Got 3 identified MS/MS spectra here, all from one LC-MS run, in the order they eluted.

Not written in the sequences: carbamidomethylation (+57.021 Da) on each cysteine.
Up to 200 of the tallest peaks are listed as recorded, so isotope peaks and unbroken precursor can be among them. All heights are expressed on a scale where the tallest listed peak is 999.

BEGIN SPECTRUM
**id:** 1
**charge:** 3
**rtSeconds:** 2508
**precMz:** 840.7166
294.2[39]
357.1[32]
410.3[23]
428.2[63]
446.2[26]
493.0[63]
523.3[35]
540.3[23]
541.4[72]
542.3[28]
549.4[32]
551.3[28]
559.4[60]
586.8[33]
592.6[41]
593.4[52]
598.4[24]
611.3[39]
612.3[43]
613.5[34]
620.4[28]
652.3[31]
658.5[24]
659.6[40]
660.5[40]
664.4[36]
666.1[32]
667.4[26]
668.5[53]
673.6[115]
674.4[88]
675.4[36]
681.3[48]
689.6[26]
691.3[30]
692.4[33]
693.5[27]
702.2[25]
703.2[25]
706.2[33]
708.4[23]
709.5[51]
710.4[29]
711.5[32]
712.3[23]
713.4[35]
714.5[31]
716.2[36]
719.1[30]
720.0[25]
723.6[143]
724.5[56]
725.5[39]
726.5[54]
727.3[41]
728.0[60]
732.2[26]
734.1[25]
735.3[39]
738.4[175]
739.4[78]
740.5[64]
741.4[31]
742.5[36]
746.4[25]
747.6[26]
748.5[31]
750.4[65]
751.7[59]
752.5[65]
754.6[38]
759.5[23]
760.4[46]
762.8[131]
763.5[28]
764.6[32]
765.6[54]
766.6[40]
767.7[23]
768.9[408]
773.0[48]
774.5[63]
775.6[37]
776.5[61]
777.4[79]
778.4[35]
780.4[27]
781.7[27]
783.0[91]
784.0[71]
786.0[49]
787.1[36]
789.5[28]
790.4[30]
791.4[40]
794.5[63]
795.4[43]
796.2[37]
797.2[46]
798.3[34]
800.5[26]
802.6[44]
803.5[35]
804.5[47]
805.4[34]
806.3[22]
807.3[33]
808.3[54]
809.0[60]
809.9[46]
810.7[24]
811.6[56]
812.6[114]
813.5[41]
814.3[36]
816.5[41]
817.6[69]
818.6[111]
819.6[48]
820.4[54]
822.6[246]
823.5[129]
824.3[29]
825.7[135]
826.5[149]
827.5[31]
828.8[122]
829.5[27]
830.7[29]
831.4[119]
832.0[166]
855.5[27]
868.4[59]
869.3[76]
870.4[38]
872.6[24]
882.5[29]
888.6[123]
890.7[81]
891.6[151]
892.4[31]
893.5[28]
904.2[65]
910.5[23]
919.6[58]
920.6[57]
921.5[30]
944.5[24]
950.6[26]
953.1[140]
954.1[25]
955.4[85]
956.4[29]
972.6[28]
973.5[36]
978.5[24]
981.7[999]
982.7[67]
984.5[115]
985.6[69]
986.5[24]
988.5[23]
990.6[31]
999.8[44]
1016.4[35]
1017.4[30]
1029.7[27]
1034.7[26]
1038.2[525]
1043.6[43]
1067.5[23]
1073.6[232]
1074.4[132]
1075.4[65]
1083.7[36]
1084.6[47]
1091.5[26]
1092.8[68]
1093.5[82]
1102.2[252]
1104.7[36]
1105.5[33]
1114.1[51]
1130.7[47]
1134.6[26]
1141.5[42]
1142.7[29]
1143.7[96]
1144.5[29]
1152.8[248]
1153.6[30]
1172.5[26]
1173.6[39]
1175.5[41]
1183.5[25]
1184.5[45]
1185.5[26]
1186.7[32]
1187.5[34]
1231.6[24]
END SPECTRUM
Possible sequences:
1. AFAEHCPELQYVGFMGCSVTSK as its M+2 isotope 85%
2. AFAEHCPELQ[+0.9840]YVGFMGCSVTSK as its M+1 isotope 15%
The 1 Da shift has two readings: isotope or deamidation.
Fragment ions (top candidate): y17^2 (981.7) | y10 (1073.6) | y7 (738.4) | b12^2 or y13-18^2 (723.6) | b14^2 (825.7) | y10 M+1 (1074.4) | b15^2 (890.7) | y7 M+1 (739.4) | y8 (869.3) | y6 (681.3) | y8 M+1 (870.4) | y9 (1016.4) | y11 (1172.5)

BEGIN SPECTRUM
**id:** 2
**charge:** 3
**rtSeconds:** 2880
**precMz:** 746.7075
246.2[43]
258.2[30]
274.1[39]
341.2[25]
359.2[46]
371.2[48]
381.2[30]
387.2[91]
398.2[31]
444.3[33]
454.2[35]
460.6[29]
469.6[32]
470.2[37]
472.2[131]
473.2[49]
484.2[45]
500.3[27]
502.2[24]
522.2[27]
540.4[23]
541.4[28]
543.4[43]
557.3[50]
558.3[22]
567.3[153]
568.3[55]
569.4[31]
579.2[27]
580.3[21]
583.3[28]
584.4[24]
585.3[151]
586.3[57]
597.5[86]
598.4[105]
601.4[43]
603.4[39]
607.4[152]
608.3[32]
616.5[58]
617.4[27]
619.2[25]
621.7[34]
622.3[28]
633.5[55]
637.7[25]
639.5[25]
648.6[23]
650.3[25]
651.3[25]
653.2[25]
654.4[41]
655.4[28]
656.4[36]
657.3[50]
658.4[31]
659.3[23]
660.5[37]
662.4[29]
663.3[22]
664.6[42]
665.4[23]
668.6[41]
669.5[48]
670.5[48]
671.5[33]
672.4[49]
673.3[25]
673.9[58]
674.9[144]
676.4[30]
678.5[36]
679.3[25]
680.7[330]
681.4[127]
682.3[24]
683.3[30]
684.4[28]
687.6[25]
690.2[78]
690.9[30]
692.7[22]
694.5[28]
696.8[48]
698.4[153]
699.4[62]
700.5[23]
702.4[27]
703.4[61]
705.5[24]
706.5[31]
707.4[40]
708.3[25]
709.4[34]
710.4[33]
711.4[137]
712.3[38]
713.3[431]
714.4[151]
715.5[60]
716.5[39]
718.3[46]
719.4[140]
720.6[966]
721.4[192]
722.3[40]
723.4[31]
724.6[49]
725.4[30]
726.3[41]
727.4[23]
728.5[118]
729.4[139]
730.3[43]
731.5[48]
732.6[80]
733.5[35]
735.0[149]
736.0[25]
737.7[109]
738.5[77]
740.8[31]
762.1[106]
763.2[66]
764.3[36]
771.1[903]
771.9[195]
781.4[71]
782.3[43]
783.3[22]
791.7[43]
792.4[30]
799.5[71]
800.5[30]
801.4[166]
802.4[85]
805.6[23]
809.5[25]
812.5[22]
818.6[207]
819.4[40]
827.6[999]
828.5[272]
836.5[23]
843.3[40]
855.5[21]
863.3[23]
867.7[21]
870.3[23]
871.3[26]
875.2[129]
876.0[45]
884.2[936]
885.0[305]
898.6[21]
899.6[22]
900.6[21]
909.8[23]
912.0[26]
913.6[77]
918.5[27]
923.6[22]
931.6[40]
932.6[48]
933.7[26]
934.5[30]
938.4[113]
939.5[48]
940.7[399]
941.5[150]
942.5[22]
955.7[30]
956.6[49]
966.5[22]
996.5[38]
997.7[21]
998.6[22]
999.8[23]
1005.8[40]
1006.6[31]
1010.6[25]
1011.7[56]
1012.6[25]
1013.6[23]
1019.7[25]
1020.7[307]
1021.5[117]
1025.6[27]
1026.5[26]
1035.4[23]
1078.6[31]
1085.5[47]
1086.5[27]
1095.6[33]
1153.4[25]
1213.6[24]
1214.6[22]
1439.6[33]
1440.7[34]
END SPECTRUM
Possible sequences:
1. PTCLLLTPEGAFHSFGYTAR 99%
Fragment ions: y15^2 (827.6) | y13^2 (720.6) | y16^2 (884.2) | y14^2 (771.1) | y17^2 (940.7) | y18^3 (680.7) | y18^2 (1020.7) | y15-18^2 (818.6) | y7 (801.4) | y5 (567.3) | b6 (698.4) | y11^2 (607.4) | b5 (585.3) | b13^2 (719.4) | y13-18^2 (711.4) | b4 (472.2) | y16-18^2 (875.2) | y8 (938.4) | y11-18^2 (598.4) | y7 M+1 (802.4) | b7 (799.5) | b6 M+1 (699.4) | b5 M+1 (586.3) | y5 M+1 (568.3) | b4 M+1 (473.2) | y8 M+1 (939.5) | y9 (1085.5) | b3 (359.2) | y2 (246.2) | b7 M+1 (800.5) | b9 (1025.6) | y9 M+1 (1086.5) | y11 (1213.6) | y11 M+1 (1214.6)

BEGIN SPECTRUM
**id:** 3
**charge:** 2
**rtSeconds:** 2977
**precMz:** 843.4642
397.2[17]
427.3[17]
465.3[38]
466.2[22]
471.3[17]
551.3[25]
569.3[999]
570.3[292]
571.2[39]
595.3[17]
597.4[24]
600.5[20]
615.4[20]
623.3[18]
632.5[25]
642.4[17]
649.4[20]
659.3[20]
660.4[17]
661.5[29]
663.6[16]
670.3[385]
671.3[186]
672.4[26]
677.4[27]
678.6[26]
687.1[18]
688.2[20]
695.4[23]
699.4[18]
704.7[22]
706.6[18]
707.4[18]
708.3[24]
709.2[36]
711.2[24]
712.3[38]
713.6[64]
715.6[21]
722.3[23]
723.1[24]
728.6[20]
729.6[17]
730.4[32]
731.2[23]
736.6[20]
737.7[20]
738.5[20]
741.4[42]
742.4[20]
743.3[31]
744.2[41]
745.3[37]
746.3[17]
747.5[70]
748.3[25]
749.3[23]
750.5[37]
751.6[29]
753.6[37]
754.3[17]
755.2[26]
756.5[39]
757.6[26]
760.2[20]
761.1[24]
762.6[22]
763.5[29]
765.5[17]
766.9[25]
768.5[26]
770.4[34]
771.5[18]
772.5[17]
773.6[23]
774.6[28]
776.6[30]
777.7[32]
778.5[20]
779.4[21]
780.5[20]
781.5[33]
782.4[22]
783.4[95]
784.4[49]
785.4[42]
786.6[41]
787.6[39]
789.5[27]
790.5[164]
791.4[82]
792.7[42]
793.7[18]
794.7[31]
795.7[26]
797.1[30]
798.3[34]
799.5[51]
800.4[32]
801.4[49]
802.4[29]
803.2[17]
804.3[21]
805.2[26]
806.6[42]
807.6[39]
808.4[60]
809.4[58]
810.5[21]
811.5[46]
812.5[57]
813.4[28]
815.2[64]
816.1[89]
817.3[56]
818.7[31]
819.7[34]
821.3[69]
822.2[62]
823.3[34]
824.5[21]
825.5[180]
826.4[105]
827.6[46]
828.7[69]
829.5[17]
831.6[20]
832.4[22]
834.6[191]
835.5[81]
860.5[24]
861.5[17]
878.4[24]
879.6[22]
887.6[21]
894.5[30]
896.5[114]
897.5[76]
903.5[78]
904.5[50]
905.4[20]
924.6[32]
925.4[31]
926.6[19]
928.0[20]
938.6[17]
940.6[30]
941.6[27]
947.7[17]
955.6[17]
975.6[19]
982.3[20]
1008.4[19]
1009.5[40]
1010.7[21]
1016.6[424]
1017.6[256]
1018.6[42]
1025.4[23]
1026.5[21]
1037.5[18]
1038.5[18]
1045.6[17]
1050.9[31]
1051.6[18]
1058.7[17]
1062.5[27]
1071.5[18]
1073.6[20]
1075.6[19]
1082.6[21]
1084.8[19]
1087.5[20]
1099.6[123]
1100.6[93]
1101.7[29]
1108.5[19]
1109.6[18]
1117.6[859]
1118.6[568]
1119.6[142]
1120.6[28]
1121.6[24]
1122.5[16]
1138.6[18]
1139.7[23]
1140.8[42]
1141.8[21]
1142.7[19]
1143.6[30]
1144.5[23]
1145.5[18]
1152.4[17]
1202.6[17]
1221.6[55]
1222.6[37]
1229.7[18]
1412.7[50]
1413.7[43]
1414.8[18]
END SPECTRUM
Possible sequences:
1. HLDVPDIIITPPTPTG 99%
Fragment ions: y6 (569.3) | b10 (1117.6) | b10 M+1 (1118.6) | b9 (1016.6) | y7 (670.3) | y6 M+1 (570.3) | b9 M+1 (1017.6) | precursor-18^2 (834.6) | y7 M+1 (671.3) | b7 (790.5) | b10-18 (1099.6) | y9 (896.5) | y8 (783.4) | b10-18 M+1 (1100.6) | b7 M+1 (791.4) | b8 (903.5) | y9 M+1 (897.5) | y12 (1221.6) | b8 M+1 (904.5) | b13 (1412.7) | y8 M+1 (784.4) | b13 M+1 (1413.7) | b4 (465.3) | y12 M+1 (1222.6) | y6-18 (551.3) | y9-18 (878.4) | b6-18 (659.3)

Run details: Experimental condition: run type: standard; material: synthetic tryptic peptide pool. Acquisition details: instrument Orbitrap Fusion ETD, fragmentation CID. Fragment m/z values are accurate only to about 0.5. The peptides are synthetic standards.